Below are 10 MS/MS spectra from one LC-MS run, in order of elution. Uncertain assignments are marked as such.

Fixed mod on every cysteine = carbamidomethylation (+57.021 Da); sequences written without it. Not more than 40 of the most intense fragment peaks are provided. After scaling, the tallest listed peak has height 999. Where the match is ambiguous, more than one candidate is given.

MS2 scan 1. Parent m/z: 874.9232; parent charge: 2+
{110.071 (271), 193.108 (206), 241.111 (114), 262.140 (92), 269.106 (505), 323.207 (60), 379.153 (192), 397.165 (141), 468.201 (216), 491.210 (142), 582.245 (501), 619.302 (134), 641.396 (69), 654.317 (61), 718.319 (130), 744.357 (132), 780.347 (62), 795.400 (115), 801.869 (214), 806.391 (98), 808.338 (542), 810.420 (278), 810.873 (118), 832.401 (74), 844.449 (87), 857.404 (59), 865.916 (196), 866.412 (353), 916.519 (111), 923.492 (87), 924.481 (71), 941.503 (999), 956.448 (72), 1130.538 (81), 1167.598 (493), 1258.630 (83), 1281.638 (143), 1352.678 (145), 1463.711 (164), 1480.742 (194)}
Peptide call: HMQANPEPPKKNN[+0.9840]DK [0.60]; HMQANPEPPKKN[+0.9840]NDK [0.40]
Interpreted peaks, taking the likeliest candidate: 110.071 (imm. H), 241.111 (a2+), 262.140 (y2+), 269.106 (b2+), 323.207 (int. PPK), 379.153 (b3-H2O+), 397.165 (b3+), 468.201 (b4+), 491.210 (y4+), 582.245 (b5+), 619.302 (y5+), 744.357 (b13++), 780.347 (a7+), 801.869 (b14++), 806.391 (y14++), 808.338 (b7+), 844.449 (y7+), 865.916 (precursor-H2O++), 866.412 (precursor-NH3++), 923.492 (y8-H2O+), 924.481 (y8-NH3+), 941.503 (y8+), 1130.538 (b10+), 1167.598 (y10+), 1258.630 (b11+), 1281.638 (y11+), 1352.678 (y12+), 1463.711 (y13-NH3+), 1480.742 (y13+)

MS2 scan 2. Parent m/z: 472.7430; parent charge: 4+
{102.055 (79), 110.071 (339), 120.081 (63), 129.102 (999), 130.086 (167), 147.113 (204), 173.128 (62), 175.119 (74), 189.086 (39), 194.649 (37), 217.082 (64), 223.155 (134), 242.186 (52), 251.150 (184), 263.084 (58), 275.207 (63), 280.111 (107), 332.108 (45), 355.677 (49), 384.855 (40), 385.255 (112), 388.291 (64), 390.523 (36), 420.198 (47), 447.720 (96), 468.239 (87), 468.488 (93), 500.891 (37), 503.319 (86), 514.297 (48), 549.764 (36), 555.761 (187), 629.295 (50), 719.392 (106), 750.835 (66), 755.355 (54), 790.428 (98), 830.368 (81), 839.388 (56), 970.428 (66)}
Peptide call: TSLVLRYCENKFNDK picked at isotope +1 [0.60]; anything else [0.40]
Interpreted peaks: 102.055 (imm. E), 120.081 (imm. F), 129.102 (y1-H2O+), 130.086 (y1-NH3+), 147.113 (y1+), 189.086 (b2+), 447.720 (y7++), 468.239 (precursor-NH3++++), 468.488 (precursor-NH3++++ 13C)

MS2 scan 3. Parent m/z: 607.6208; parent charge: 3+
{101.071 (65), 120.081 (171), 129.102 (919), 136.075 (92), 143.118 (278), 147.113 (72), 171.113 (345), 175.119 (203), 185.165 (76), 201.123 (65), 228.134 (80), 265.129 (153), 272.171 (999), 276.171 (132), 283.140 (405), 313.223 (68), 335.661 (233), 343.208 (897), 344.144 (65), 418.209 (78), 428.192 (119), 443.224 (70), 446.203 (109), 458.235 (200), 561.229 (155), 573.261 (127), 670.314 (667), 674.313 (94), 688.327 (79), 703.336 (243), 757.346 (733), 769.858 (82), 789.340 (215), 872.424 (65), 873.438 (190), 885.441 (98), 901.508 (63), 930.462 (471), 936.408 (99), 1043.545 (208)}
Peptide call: N[-17.0265]GKYDLDFKSPDDPAR [0.75]; anything else [0.25]
Interpreted peaks: 120.081 (imm. F), 136.075 (imm. Y), 175.119 (y1+), 265.129 (b3-H2O+), 276.171 (int. FK), 283.140 (b3+), 335.661 (y6++), 343.208 (y3+), 344.144 (int. DLD), 418.209 (a4+), 428.192 (b4-H2O+), 443.224 (y8++), 446.203 (b4+), 458.235 (y4+), 561.229 (b5+), 573.261 (y5+), 670.314 (y6+), 674.313 (b6+), 688.327 (y12++), 757.346 (y7+), 769.858 (y13++), 789.340 (b7+), 885.441 (y8+), 936.408 (b8+)

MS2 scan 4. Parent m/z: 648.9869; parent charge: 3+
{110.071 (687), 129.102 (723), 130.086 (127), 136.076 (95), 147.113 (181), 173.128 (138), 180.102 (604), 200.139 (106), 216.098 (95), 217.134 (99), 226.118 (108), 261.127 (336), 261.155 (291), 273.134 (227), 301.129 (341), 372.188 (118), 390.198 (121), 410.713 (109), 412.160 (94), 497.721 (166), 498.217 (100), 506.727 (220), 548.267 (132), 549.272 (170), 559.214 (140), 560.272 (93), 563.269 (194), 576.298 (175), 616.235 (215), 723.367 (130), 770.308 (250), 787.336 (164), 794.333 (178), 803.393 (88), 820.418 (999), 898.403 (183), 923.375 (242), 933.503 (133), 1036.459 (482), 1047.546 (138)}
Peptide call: HYEEGPGKNLPFSVENK [0.99]
Interpreted peaks: 110.071 (imm. H), 129.102 (y1-H2O+), 130.086 (y1-NH3+), 136.076 (imm. Y), 147.113 (y1+), 261.155 (y2+), 273.134 (a2+), 301.129 (b2+), 372.188 (y3-H2O+), 390.198 (y3+), 410.713 (y7++), 412.160 (b3-H2O+), 497.721 (b9-H2O++), 498.217 (b9-NH3++), 506.727 (b9++), 559.214 (b4+), 560.272 (int. PFSVE), 563.269 (b10++), 576.298 (y5+), 616.235 (b5+), 723.367 (y6+), 770.308 (b7+), 803.393 (y7-NH3+), 820.418 (y7+), 898.403 (b8+), 933.503 (y8+), 1047.546 (y9+)

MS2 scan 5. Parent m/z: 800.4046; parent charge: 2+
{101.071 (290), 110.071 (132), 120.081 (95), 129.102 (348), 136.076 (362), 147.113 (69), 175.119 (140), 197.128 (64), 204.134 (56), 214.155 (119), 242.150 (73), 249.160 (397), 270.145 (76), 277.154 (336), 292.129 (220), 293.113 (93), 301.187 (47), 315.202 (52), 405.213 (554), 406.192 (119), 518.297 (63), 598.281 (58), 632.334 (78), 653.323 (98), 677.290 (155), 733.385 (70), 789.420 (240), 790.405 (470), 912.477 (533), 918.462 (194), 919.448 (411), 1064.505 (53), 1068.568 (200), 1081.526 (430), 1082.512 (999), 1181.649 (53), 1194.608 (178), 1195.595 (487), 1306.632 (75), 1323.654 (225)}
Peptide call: IYQIYEGTSQIQ[+0.9840]R [0.55]; IYQIYEGTSQ[+0.9840]IQR [0.40]
Interpreted peaks, taking the likeliest candidate: 101.071 (imm. Q), 136.076 (imm. Y), 175.119 (y1+), 214.155 (int. QI-CO), 242.150 (int. QI), 249.160 (a2+), 277.154 (b2+), 292.129 (int. YQ), 293.113 (int. YE), 405.213 (b3+), 518.297 (b4+), 632.334 (y5+), 653.323 (y11-H2O++), 733.385 (y6+), 790.405 (y7+), 919.448 (y8+), 1064.505 (y9-H2O+), 1082.512 (y9+), 1195.595 (y10+), 1306.632 (y11-NH3+), 1323.654 (y11+)

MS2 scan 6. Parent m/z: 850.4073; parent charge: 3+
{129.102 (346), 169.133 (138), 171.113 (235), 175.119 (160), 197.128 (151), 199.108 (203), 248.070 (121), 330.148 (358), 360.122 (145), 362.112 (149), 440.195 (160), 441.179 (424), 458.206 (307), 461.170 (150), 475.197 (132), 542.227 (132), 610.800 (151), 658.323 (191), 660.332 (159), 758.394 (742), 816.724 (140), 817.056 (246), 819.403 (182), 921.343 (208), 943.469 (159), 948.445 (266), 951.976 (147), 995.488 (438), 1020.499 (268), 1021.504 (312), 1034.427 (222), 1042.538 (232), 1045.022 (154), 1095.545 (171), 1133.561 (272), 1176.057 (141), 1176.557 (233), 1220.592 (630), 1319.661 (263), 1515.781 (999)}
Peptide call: unidentified

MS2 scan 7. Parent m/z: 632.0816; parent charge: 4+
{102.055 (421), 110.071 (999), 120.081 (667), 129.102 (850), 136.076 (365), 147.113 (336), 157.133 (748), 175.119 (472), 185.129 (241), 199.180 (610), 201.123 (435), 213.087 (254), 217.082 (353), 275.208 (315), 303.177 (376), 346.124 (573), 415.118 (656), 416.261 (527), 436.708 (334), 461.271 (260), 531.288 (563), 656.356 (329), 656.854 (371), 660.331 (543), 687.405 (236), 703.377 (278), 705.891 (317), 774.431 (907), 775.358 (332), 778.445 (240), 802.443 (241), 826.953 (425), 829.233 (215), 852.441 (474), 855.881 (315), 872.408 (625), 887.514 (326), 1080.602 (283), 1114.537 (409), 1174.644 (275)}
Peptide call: LLTAHELPLDAHVLEPDEDLQR picked at isotope +1 [0.90]
Interpreted peaks: 102.055 (imm. E), 110.071 (imm. H), 175.119 (y1+), 199.180 (a2+), 213.087 (int. PD), 303.177 (y2+), 416.261 (y3+), 436.708 (y7++), 531.288 (y4+), 656.356 (b12++), 656.854 (b12++ 13C), 660.331 (y5+), 705.891 (b13++), 775.358 (y6+), 778.445 (b7+), 826.953 (b15++), 872.408 (y7+), 1114.537 (y9+), 1174.644 (b11+)

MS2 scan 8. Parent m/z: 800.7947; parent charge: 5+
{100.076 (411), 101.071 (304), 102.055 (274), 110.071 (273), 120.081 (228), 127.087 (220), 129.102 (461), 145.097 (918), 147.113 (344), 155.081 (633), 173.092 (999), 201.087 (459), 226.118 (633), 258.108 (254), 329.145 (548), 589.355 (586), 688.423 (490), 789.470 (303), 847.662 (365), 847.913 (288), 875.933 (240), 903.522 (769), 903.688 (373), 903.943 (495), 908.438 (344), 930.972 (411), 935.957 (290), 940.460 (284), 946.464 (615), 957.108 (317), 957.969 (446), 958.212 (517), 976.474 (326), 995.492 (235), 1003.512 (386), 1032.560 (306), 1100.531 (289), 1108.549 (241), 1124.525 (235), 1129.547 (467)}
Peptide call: ATAEQISSQTGNKVHAIQCDVRDPDM[+15.9949]VQ[+0.9840]NTVSELIK [0.70]; ATAEQISSQTGNKVHAIQCDVRDPDM[+15.9949]VQN[+0.9840]TVSELIK [0.10]; anything else [0.20]
Interpreted peaks, taking the likeliest candidate: 101.071 (imm. Q), 102.055 (imm. E), 110.071 (imm. H), 129.102 (y1-H2O+), 145.097 (a2+), 147.113 (y1+), 155.081 (b2-H2O+), 173.092 (b2+), 201.087 (int. AE), 226.118 (b3-H2O+), 258.108 (int. EQ), 329.145 (int. AEQ), 589.355 (y5+), 688.423 (y6+), 789.470 (y7+), 903.522 (y8+), 930.972 (y16++), 957.108 (b26+++), 1032.560 (y9+), 1100.531 (y29+++), 1129.547 (y30+++)

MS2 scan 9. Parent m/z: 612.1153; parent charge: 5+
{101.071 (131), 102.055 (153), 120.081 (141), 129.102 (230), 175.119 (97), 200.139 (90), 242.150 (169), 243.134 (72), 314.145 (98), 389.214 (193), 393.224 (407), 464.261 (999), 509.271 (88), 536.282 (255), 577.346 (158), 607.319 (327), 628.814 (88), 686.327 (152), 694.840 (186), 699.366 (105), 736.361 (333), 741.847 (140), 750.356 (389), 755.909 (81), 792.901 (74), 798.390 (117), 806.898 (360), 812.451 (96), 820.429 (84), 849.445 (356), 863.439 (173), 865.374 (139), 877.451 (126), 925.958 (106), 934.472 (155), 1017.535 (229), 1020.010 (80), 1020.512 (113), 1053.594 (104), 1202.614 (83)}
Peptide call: KDNANANKGTLEDQIIQANPALEAFGNAK picked at isotope +1 [0.90]
Interpreted peaks: 101.071 (imm. Q), 102.055 (imm. E), 120.081 (imm. F), 129.102 (y1-H2O+), 200.139 (y2-H2O+), 242.150 (int. QI), 243.134 (int. LE), 314.145 (int. QAN), 389.214 (y4+), 509.271 (y10++), 536.282 (y5+), 607.319 (y6+), 628.814 (b12++), 686.327 (b13++), 736.361 (y7+), 741.847 (b14-NH3++), 750.356 (b14++), 798.390 (b15-NH3++), 806.898 (b15++), 849.445 (y8+), 863.439 (b16++), 1017.535 (y10+), 1020.010 (b19++), 1020.512 (b19++ 13C), 1202.614 (y12+)

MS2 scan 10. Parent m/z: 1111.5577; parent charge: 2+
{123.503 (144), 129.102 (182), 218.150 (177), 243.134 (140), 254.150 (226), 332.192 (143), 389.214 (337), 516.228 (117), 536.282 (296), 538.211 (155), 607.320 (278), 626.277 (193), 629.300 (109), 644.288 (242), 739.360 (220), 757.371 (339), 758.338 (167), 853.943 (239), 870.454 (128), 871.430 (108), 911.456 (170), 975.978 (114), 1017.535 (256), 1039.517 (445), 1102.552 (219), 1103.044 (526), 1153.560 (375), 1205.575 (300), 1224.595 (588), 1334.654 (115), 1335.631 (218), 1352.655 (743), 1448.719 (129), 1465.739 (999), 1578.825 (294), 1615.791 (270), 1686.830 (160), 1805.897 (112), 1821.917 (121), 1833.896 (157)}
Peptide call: no confident match

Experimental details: Sample: Homo sapiens. Sample details: material: right atrium biopsy; clinical group: mitral valve regurgitation; fraction: 10. Enzyme: trypsin. The peptide ions were fragmented by HCD; the mass spectrometer was Q Exactive.